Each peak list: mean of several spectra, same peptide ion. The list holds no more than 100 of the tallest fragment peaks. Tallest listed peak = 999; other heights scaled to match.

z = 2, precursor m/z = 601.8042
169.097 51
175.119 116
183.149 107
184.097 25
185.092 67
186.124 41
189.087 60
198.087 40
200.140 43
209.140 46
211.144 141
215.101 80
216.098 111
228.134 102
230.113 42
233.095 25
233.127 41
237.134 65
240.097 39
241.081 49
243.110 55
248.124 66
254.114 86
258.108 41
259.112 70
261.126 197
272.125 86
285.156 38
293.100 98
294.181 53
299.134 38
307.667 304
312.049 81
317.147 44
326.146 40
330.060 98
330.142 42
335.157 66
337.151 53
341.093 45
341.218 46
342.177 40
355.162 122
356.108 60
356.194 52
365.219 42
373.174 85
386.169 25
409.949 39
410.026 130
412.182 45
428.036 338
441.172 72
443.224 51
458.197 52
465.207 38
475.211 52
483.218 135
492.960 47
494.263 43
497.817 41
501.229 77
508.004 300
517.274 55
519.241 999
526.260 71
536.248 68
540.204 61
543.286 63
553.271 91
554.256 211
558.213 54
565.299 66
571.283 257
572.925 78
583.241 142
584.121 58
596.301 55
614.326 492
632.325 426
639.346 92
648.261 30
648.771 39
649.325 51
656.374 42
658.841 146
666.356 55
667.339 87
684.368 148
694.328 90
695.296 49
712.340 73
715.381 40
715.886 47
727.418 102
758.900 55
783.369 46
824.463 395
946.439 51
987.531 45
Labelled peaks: 248.12 = y(3) | 335.16 = y(4) | 519.24 = y(6) | 632.33 = y(7) | 216.10 = b(3) | 458.20 = b(5) | 571.28 = b(6) | 684.37 = b(7) | 230.11 = y(3)-H2O | 317.15 = y(4)-H2O | 501.23 = y(6)-H2O | 198.09 = b(3)-H2O | 326.15 = b(4)-H2O | 441.17 = b(5)-NH3 | 553.27 = b(6)-H2O | 554.26 = b(6)-NH3 | 666.36 = b(7)-H2O | 667.34 = b(7)-NH3 | 543.29 = a(6) | 656.37 = a(7) | 254.11 = PSS-H2O internal | 272.13 = PSS internal | 330.14 = SQN internal | 341.22 = NII internal | 356.19 = QNI internal | 373.17 = PSST internal | 443.22 = SQNI internal
Possible peptides:
- GASQNIIPSSTGA [very high, 99%]
PTMs: none | Monoisotopic mass: 1201.5939 Da | Share of listed intensity explained: 35% | Protein: Glyceraldehyde-3-phosphate dehydrogenase A (gapA, P0A9B2) | Protein's organism: Escherichia coli

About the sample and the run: organism=Escherichia coli. Fragmentation used: HCD.